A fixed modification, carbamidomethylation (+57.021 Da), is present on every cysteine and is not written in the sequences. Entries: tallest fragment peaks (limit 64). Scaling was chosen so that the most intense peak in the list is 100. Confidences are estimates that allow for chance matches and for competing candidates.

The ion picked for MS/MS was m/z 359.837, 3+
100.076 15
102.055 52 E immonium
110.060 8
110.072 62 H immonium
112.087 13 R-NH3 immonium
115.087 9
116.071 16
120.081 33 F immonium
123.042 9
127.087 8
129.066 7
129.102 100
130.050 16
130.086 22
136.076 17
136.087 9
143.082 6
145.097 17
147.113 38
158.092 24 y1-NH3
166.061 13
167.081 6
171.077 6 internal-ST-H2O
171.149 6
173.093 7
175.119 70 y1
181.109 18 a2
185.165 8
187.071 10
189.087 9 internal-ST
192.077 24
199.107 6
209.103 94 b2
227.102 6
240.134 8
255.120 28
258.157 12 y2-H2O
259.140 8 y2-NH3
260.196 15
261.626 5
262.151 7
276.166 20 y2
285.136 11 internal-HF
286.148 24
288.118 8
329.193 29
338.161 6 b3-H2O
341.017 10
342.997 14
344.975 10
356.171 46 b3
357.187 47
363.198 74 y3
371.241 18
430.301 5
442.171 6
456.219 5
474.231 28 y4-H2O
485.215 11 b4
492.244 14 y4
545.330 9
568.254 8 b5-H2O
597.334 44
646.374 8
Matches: {"AHFETESTR": "99%"}
Theoretical neutral mass: 1076.4887 Da; Measured neutral mass: 1076.489 Da

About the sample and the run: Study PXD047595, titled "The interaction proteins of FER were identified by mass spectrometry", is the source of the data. The sample is from Arabidopsis thaliana. Protease for the digest: trypsin. Precursors were fragmented using HCD; instrument: Q Exactive Plus.